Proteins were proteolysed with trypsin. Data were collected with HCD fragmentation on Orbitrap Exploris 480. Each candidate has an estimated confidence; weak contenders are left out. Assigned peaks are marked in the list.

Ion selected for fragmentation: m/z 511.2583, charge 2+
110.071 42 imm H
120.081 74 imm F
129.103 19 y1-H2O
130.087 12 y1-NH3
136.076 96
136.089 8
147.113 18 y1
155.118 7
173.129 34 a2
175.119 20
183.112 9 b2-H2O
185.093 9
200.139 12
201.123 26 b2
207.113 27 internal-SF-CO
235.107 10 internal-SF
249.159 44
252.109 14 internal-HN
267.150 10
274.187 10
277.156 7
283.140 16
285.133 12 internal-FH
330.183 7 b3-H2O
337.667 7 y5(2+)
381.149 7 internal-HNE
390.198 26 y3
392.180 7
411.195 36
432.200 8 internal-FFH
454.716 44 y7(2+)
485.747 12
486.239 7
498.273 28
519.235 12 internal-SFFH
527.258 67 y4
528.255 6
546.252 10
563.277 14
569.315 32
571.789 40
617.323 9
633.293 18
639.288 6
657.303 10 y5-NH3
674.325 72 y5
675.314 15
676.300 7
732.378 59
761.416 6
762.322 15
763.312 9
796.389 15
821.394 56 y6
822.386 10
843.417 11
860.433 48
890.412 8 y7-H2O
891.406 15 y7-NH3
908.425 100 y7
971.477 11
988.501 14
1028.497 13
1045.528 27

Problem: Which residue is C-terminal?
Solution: Lysine, written K.

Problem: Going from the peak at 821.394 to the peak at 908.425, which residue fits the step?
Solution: Difference 87.031, in line with serine (S) (residue mass 87.032).

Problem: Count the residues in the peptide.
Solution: 8 residues in total.

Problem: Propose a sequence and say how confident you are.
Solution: ISFFHNEK
Certainty: almost certain
Probably mixed in: LYDPGQQYASHVR/3 at m/z 511.92, with y1 175.119, y2 274.187, b2 277.156, b3 392.180, b5 546.252, y5 569.315, y6 732.378, y7 860.433, y8 988.501